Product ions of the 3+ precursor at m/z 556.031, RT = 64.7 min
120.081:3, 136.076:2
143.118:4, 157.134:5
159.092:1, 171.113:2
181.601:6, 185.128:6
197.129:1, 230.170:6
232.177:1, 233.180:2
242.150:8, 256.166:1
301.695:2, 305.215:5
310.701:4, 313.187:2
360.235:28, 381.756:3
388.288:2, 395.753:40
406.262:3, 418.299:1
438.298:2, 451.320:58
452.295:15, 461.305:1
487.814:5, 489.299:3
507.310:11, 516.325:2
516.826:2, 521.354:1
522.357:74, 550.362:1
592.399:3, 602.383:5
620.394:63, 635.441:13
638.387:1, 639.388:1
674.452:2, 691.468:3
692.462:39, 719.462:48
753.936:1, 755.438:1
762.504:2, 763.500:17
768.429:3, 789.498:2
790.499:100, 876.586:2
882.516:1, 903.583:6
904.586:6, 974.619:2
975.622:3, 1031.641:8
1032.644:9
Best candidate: [+304.2071]-TTLVALAGLAK[+304.2071] (secure)
Chemical formula: C64[13C]14H138N14[15N]4O20 | Species: Mus musculus | Termini: one end was not made by the enzyme | Residues the ladder does not order: none
Peak labels:
143.118,internal-VA-CO
157.134,internal-AL-CO
171.113,internal-VA
185.128,internal-AL
242.150,internal-LAG
256.166,internal-ALA
305.215,cleaved tag
313.187,internal-ALAG
406.262,b1
451.320,y1
489.299,b2-H2O
507.310,b2
522.357,y2
592.399,a3
602.383,b3-H2O
620.394,b3
635.441,y3
674.452,y4-H2O
691.468,a4
692.462,y4
719.462,b4
762.504,a5
763.500,y5
790.499,b5
876.586,y6
903.583,b6
904.586,b6 isotope
974.619,b7
1031.641,b8
1032.644,b8 isotope

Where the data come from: This one is from Mus musculus. Conditions of this sample: multiplex: pooled TMTpro-16plex channels of mixed experimental conditions. The proteins were cleaved with trypsin. Recorded with HCD fragmentation (instrument: Orbitrap Eclipse).